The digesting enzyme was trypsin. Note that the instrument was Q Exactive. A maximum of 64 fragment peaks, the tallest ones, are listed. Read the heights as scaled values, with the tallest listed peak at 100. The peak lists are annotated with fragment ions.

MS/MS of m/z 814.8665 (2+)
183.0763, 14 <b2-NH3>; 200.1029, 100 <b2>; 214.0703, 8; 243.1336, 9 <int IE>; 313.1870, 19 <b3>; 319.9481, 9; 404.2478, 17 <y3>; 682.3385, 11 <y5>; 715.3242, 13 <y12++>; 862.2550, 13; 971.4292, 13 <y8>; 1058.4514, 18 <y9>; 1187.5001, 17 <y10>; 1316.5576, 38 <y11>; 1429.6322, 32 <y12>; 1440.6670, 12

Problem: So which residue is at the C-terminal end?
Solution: It is lysine (K).

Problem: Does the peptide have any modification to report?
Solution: The answer is no.

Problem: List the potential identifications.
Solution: AQIEESSSDYDKEK (confidence 99%)

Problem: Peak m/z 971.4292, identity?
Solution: It is y8 at m/z 971.4292: the last 8 residues (SSDYDKEK), charge 1+.

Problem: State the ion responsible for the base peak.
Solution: The ion b2 accounts for m/z 200.1029: the first 2 residues (AQ), charge 1+.

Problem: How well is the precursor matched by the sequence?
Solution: m/z calculated: 814.8679. Resulting error: -1.8 ppm.

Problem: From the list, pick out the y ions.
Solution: y3, y5, y8, y9, y10, y11 and y12.